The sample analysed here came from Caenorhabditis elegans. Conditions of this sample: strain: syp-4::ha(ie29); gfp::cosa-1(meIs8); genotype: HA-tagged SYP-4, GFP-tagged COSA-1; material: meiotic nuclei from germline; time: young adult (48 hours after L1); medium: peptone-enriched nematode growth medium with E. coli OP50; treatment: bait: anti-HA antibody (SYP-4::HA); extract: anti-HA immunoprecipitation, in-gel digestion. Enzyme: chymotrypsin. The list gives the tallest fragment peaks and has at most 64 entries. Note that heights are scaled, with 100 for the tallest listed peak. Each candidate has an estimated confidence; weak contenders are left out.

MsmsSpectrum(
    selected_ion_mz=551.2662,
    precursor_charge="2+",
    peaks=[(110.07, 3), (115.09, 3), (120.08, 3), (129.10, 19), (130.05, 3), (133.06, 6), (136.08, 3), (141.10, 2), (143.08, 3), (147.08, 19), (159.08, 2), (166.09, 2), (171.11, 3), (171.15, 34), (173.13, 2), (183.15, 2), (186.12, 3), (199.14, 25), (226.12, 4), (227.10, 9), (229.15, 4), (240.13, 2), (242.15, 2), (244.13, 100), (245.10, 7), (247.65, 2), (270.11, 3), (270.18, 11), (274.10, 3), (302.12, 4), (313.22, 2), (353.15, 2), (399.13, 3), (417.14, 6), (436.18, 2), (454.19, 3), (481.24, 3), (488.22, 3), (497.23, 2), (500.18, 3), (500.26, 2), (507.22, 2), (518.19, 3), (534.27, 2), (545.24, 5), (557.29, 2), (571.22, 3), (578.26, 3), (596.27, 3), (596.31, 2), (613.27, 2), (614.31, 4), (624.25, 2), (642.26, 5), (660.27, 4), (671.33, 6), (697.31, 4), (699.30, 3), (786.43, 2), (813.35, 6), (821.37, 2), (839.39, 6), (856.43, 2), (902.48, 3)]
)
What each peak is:
147.08 → y1 +Q
244.13 → y2 +P
488.22 → y4 +PM(ox)
545.24 → y5 +G
660.27 → y6 +D
199.14 → b2 +VV
270.18 → b3 +A
557.29 → b6 +ATD
614.31 → b7 +G
130.05 → y1-NH3
226.12 → y2-H2O
227.10 → y2-NH3
481.24 → y5-CH4SO
596.27 → y6-CH4SO
642.26 → y6-H2O
697.31 → y7-CH4SO
839.39 → y9-CH4SO
596.31 → b7-H2O
171.15 → a2
115.09 → internal AA-CO
143.08 → internal AA
171.11 → internal VA
242.15 → internal VAA
245.10 → internal PM(ox)
270.11 → internal DGP
274.10 → internal TDG
302.12 → internal GPM(ox)
417.14 → internal DGPM(ox)
Best match: VVAATDGPM(ox)PQ - 0.99
Modifications: oxidation on M9 | Molecular formula: C46H76N12O17S | Calculated monoisotopic mass: 1100.5172 Da | Precursor error: +0.6 ppm | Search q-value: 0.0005 | Neutral mass: 1100.518 Da | Cleavage: one end was not made by the enzyme | Order not shown by the fragments: A4-T5, P8-M9